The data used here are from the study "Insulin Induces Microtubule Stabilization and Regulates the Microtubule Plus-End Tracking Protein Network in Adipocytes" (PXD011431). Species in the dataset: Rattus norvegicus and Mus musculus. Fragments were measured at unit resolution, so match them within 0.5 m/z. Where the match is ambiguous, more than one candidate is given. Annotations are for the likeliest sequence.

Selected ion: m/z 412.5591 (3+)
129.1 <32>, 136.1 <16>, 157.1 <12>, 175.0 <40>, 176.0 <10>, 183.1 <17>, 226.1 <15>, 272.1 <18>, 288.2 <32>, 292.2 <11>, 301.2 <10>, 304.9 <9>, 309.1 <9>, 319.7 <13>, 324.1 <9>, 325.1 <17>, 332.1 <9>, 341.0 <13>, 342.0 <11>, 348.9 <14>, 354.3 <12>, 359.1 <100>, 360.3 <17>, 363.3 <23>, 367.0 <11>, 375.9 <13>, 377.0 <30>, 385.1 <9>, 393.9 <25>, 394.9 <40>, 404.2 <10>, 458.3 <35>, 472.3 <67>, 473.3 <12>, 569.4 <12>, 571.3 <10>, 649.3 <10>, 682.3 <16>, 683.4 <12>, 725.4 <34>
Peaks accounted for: 175.0 [y1] | 288.2 [y2] | 359.1 [y3] | 472.3 [y4] | 569.4 [y5] | 325.1 [b4-H2O^2] | 129.1 [a1] | 226.1 [a2] | 360.3 [y3 M+1] | 473.3 [y4 M+1]
Proposed peptides:
* RPY(+79.97)K(+42.01)PIALR - uncertain, 50%
* (+42.01)-RPY(+79.97)KPIALR - uncertain, 45%
Localization is not certain.